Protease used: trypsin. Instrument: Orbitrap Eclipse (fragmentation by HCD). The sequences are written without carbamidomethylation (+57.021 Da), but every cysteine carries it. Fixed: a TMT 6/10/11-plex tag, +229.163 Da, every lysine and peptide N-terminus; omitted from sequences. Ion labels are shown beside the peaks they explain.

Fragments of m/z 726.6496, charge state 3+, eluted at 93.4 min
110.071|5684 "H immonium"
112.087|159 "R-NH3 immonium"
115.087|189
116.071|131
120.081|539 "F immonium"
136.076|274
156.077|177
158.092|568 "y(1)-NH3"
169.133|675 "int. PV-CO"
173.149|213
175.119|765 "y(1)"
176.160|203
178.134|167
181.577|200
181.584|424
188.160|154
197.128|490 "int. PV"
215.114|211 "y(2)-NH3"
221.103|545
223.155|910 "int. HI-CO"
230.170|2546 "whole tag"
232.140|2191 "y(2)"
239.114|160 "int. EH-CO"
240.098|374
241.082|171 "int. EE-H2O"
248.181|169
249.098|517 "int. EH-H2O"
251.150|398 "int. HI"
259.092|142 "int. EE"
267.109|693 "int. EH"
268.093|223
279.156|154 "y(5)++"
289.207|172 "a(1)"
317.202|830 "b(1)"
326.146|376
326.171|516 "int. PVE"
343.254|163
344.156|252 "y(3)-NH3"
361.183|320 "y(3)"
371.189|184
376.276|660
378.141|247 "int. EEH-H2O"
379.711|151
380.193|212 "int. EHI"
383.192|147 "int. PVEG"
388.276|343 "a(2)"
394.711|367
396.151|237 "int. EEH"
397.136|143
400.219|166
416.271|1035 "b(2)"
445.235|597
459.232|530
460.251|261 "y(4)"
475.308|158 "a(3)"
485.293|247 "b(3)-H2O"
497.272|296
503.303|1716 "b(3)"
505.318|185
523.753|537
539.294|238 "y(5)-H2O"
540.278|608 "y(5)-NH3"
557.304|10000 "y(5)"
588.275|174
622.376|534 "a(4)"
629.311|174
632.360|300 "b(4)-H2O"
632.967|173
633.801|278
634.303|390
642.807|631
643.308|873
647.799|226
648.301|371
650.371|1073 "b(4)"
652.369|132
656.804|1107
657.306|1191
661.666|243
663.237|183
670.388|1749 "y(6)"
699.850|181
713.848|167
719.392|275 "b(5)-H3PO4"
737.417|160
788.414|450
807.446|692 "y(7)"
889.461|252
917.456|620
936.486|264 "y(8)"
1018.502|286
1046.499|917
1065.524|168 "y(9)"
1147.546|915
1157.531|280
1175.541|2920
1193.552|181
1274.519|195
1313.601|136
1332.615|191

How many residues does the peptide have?
Peptide length = 16 residues.

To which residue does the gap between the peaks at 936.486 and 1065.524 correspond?
With a residue mass of 129.043, glutamate (E) matches the gap of 129.038.

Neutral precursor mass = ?
2176.927 Da, obtained as 3 × (m/z − 1.00728).

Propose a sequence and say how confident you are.
1. SVSFS[+79.9663]S[+79.9663]EEEHIPVEGR | 0.99

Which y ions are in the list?
y1, y2, y3, y4, y5, y6, y7, y8 and y9.

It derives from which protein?
Ribosome quality control complex subunit 2 (PF3D7_1202600, A0A144A0J9), residues 1779 to 1794.